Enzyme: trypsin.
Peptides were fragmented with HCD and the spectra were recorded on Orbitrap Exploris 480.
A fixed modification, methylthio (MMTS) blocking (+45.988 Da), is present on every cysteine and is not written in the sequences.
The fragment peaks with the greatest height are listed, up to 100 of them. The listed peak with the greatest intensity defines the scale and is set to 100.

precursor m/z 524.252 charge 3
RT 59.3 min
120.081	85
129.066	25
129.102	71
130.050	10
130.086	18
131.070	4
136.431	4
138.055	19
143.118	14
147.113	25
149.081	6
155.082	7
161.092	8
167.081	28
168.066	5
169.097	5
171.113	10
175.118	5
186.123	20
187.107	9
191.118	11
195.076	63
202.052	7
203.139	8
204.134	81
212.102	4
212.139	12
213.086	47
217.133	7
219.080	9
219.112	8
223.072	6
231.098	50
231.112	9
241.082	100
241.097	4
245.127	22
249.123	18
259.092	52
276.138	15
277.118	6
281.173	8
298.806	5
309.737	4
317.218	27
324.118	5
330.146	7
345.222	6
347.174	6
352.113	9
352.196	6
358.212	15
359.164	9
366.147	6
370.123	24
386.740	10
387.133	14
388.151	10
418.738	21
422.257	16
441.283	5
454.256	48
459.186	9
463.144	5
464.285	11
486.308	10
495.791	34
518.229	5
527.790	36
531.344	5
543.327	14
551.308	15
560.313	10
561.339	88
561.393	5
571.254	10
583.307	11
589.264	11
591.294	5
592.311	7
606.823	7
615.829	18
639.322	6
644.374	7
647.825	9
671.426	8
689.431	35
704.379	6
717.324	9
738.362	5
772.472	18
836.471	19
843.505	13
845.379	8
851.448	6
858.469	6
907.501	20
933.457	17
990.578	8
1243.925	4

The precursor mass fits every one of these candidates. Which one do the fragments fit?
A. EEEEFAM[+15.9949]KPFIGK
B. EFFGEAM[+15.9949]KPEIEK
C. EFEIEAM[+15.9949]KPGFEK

Option A, EEEEFAM[+15.9949]KPFIGK.

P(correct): 99%
Peaks accounted for: 147.113 -> y1; 204.134 -> y2; 317.218 -> y3; 464.285 -> y4; 561.339 -> y5; 281.173 -> y5^2; 689.431 -> y6; 345.222 -> y6^2; 836.471 -> y7; 418.738 -> y7^2; 907.501 -> y8; 454.256 -> y8^2; 527.790 -> y9^2; 592.311 -> y10^2; 259.092 -> b2; 129.102 -> y1-H2O; 130.086 -> y1-NH3; 186.123 -> y2-H2O; 187.107 -> y2-NH3; 772.472 -> y7-CH4SO; 386.740 -> y7-CH4SO^2; 843.505 -> y8-CH4SO; 422.257 -> y8-CH4SO^2; 990.578 -> y9-CH4SO; 495.791 -> y9-CH4SO^2; 560.313 -> y10-CH4SO^2; 583.307 -> y10-H2O^2; 647.825 -> y11-H2O^2; 241.082 -> b2-H2O; 370.123 -> b3-H2O; 231.098 -> a2; 143.118 -> int IG-CO; 171.113 -> int IG; 191.118 -> int FA-CO; 217.133 -> int PF-CO; 219.080 -> int AM[+15.9949]; 219.112 -> int FA; 245.127 -> int PF; 249.123 -> int EF-CO; 276.138 -> int M[+15.9949]K; 277.118 -> int EF; 347.174 -> int AM[+15.9949]K; 358.212 -> int PFI; 366.147 -> int FAM[+15.9949]; 486.308 -> int KPFI; 120.081 -> immonium F